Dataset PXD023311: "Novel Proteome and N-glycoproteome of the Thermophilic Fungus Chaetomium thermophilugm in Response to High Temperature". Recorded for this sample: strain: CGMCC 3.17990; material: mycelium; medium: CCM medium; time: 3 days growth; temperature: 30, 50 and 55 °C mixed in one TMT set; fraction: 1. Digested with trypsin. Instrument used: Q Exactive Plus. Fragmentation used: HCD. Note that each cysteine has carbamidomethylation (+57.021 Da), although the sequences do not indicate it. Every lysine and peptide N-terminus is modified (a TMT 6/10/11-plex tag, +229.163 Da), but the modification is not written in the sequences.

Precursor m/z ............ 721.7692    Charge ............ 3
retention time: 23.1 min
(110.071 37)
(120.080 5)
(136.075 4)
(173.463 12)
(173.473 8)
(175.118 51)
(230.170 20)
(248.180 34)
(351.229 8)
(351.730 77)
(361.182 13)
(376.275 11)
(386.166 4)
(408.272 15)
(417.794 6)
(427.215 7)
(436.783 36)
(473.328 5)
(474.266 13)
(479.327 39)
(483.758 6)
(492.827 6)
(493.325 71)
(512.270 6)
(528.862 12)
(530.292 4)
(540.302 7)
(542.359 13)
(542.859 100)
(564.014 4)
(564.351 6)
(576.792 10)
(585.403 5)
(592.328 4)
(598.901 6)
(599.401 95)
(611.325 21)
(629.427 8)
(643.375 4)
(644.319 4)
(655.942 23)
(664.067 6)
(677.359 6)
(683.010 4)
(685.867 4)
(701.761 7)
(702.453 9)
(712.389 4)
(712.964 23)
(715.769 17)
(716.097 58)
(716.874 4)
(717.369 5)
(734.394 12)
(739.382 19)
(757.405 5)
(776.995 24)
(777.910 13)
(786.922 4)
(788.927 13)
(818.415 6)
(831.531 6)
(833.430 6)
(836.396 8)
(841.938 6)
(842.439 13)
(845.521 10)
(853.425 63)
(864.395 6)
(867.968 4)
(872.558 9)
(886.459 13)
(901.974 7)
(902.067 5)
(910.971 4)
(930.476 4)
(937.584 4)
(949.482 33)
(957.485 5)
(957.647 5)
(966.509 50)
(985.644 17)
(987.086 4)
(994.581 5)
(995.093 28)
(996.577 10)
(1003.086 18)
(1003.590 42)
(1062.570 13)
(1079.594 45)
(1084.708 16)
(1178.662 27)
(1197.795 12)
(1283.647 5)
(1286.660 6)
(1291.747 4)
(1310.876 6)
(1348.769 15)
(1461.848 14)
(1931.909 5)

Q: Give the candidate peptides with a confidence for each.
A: {"KDIGIVLINQHIADR": "almost certain"}

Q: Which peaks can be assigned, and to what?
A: 110.071: immonium H | 175.118: y1 | 230.170: cleaved tag | 351.730: b2++ | 361.182: y3 | 408.272: b3++ | 427.215: y7++ | 436.783: b4++ | 474.266: y4 | 483.758: y8++ | 493.325: b5++ | 540.302: y9++ | 542.859: b6++ | 599.401: b7++ | 611.325: y5 | 655.942: b8++ | 702.453: b2 | 712.964: b9++ | 715.769: precursor-H2O+++ | 716.097: precursor-NH3+++ | 739.382: y6 | 776.995: b10++ | 836.396: y7-NH3 | 845.521: b11++ | 853.425: y7 | 872.558: b4 | 902.067: b12++ | 937.584: b13++ | 949.482: y8-NH3 | 957.647: a5 | 966.509: y8 | 985.644: b5 | 995.093: b14++ | 1062.570: y9-NH3 | 1079.594: y9 | 1084.708: b6 | 1178.662: y10 | 1197.795: b7 | 1291.747: y11 | 1310.876: b8 | 1348.769: y12 | 1461.848: y13

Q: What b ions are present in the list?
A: b2, b3, b4, b5, b6, b7, b8, b9, b10, b11, b12, b13 and b14.

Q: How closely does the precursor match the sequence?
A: The calculated m/z comes out at 721.7720, for an error of -3.9 ppm.

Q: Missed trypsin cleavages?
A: The count is 1, after K1.

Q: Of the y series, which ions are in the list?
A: y1, y3, y4, y5, y6, y7, y8, y9, y10, y11, y12 and y13.